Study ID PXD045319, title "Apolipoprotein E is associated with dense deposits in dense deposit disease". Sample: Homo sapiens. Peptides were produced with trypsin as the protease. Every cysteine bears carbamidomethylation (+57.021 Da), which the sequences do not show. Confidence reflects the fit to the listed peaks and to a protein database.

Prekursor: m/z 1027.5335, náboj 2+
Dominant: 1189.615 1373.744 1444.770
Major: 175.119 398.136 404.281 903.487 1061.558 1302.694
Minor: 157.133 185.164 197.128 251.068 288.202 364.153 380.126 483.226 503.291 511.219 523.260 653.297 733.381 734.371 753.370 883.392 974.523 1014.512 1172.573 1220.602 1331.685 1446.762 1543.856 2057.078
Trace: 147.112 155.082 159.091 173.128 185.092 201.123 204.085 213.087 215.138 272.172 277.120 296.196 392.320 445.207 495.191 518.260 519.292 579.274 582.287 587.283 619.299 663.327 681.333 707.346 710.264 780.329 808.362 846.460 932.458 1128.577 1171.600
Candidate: FSM(+31.99)LVAAIQSAGLTETLNR
Probability correct: 0.85
Other possibilities: other 0.15
Modifications: dioxidation on M3 | Molecular formula: C88H148N24O30S | Theoretical neutral mass: 2053.0514 Da | Intensity explained: 69% | Backbone bonds with an ion: 13 of 18 | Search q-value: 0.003 | Protein: Transforming growth factor-beta-induced protein ig-h3 (TGFBI, Q15582) | Measured neutral mass: 2053.052 Da | Stretches of unproven order: F1-M3, T14-E15, T16-N18
Annotated peaks:
m/z 175.119: y1
m/z 197.128: internal-LT-H2O
m/z 215.138: internal-LT
m/z 251.068: internal-SM(+31.99)
m/z 277.120: internal-M(+31.99)L
m/z 364.153: internal-SM(+31.99)L
m/z 380.126: b3-H2O
m/z 398.136: b3
m/z 483.226: a4
m/z 503.291: y4
m/z 511.219: b4
m/z 681.333: b6
m/z 733.381: y6
m/z 846.460: y7
m/z 903.487: y8
m/z 974.523: y9
m/z 1061.558: y10
m/z 1171.600: y11-H2O
m/z 1172.573: y11-NH3
m/z 1189.615: y11
m/z 1302.694: y12
m/z 1373.744: y13
m/z 1444.770: y14
m/z 1543.856: y15